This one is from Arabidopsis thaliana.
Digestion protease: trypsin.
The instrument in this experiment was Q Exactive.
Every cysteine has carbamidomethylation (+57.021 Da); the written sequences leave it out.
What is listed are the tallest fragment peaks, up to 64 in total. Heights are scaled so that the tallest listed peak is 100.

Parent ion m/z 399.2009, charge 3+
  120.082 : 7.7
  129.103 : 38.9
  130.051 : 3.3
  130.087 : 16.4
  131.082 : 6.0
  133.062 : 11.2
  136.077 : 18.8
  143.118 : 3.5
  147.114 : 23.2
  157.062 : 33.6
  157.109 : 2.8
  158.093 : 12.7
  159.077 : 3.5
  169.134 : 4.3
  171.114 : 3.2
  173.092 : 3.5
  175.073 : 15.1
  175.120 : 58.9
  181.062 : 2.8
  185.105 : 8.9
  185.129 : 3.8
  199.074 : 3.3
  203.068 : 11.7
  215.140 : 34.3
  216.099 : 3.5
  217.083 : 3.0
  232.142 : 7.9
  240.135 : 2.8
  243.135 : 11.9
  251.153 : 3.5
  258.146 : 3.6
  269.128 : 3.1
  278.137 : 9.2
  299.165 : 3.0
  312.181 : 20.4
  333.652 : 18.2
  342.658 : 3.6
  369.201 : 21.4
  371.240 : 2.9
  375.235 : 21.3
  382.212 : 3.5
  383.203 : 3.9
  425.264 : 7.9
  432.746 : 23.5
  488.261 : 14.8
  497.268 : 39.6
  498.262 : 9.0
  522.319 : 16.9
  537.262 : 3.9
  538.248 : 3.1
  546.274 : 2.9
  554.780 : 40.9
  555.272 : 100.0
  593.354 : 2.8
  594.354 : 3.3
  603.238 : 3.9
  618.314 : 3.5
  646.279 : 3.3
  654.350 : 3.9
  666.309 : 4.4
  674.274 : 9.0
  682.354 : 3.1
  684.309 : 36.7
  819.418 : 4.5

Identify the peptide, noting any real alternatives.
SDEDRAPIHR (firm, 99%)

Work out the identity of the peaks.
y(1): 175.120
y(9)++: 554.780
y(8)++: 497.268
y(7)++: 432.746
y(6)++: 375.235
y(2): 312.181
y(4): 522.319
a(2): 175.073
y(8)-H2O++: 488.261
y(1)-NH3: 158.093
b(2): 203.068
b(6): 674.274
y(3): 425.264
b(5): 603.238
a(6): 646.279
y(9)-NH3++: 546.274
y(1)-H2O: 157.109
y(5): 593.354

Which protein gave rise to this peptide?
Importin beta-like SAD2 homolog (At3g59020, F4J738), residues 158 to 167 (other genes whose proteins hold it: 1).